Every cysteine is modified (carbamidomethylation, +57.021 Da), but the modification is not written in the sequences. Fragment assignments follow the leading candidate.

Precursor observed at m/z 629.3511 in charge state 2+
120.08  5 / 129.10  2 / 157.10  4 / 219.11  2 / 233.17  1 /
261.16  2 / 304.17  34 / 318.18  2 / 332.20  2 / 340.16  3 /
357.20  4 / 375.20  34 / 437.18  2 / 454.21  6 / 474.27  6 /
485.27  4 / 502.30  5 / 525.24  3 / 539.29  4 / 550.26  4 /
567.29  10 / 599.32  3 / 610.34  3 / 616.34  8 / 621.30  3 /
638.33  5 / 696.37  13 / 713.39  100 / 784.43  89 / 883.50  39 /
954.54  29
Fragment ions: 502.30 = y4 | 616.34 = y5 +N | 713.39 = y6 +P | 357.20 = y6 2+ | 784.43 = y7 +A | 883.50 = y8 +V | 954.54 = y9 +A | 157.10 = b1 +[Carbamyl]-L | 304.17 = b2 +F | 375.20 = b3 +A | 474.27 = b4 +V | 485.27 = y4-NH3 | 599.32 = y5-NH3 | 696.37 = y6-NH3 | 129.10 = a1 | 219.11 = internal-FA | 318.18 = internal-FAV | 340.16 = internal-PNQ | 454.21 = internal-PNQN | 567.29 = internal-PNQNL | 120.08 = immonium F
Interpretation: [Carbamyl]-LFAVAPNQNLK
Confidence: 90%
Molecular formula: C57H92N16O16; Monoisotopic mass: 1256.6877 Da; Matched intensity: 93%; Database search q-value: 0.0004; Organism: Homo sapiens

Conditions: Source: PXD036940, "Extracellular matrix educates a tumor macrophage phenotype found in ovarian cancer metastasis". Sample from Homo sapiens. Decellularized tissue sections; ECM enriched, solubilized in 8 M urea, reduced, alkylated, Lys-C and trypsin digested; label-free nanoUPLC-MS/MS (Orbitrap), Mascot search. Conditions of this sample: clinical group: ovarian cancer metastasis; extract: ECM enrichment, urea solubilization, trypsin digest. The protease used was trypsin. MS instrument: Q Exactive.